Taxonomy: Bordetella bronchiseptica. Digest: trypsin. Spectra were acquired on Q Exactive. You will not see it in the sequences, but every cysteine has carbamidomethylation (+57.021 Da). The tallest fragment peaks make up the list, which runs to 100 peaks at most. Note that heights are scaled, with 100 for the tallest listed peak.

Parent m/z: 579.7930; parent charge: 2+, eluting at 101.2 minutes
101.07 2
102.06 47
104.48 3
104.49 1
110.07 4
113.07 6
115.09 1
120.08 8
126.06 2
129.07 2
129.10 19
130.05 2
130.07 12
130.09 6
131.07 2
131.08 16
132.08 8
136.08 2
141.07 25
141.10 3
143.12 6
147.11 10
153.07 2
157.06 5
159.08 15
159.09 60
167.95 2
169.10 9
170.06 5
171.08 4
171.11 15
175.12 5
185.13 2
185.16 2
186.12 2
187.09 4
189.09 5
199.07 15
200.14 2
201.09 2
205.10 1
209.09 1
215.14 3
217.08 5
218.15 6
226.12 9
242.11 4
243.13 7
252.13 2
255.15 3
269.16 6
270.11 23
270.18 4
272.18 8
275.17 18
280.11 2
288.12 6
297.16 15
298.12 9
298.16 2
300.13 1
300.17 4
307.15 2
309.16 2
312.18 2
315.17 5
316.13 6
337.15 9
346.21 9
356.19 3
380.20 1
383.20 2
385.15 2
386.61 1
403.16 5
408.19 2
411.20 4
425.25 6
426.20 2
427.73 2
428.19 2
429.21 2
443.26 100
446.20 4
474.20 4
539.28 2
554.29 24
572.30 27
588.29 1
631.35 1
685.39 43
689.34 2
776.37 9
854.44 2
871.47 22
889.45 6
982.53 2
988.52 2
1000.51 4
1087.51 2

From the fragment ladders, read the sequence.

The precursor's neutral mass is 1157.571 Da, given m/z 579.7930 and charge 2+.

y ions in order from the C-terminus, measured from water plus a proton (19.018):
y1 147.11: +128.09 = K
y2 218.15: +71.04 = A
y3 275.17: +57.02 = G
y4 346.21: +71.04 = A
y5 443.26: +97.05 = P
y6 572.30: +129.04 = E
y7 685.39: +113.09 = L/I
y8 871.47: +186.08 = W
y9 1000.51: +129.04 = E
How far from the last y ion to MH+? 158.07 = perhaps A + S, or G + T (order unknown)

Here is the b series, read from the N-terminus and starting from a proton (1.007):
b2 159.08: +158.07 = perhaps A + S, or G + T (order unknown)
b3 288.12: +129.04 = E
b4 474.20: +186.08 = W

Result: [158.07 Da]EWLEPAGAK, incomplete where a mass is shown. Read L as L or I.

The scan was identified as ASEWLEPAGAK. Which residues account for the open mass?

Gap 158.07 -> AS (158.069)
The whole peptide comes to 1157.572 Da, against 1157.571 measured.

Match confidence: near certain
Assigned peaks:
443.26: y(5)+
159.09: W immonium
102.06: E immonium
685.39: y(7)+
572.30: y(6)+
141.07: b(2)-H2O+
554.29: y(6)-H2O+
270.11: b(3)-H2O+
871.47: y(8)+
129.10: y(1)-H2O+
275.17: y(3)+
131.08: a(2)+
159.08: b(2)+
297.16: int. PAGA
199.07: int. SE-H2O
147.11: y(1)+
226.12: int. PAG
298.12: int. EW-H2O
169.10: int. PA
346.21: y(4)+
272.18: int. WL-CO
243.13: int. LE
288.12: b(3)+
316.13: int. EW
218.15: y(2)+
130.09: y(1)-NH3+
189.09: int. SE-CO
217.08: int. SE
403.16: int. SEW
474.20: b(4)+
411.20: int. EWL-H2O
446.20: a(4)+
1000.51: y(9)+
300.17: int. WL
215.14: int. LE-CO
141.10: int. PA-CO
200.14: y(2)-H2O+
129.07: int. AG
429.21: int. EWL
854.44: y(8)-NH3+
101.07: int. AG-CO
427.73: y(8)-NH3++
385.15: int. SEW-H2O
Probable co-eluting peptide: VAVLSTFEHR (2+, m/z 579.82): b(2)+ 171.11, y(1)+ 175.12, b(3)+ 270.18, y(2)+ 312.18, y(4)+ 588.29, y(5)+ 689.34, y(6)+ 776.37, y(7)+ 889.45, y(8)+ 988.52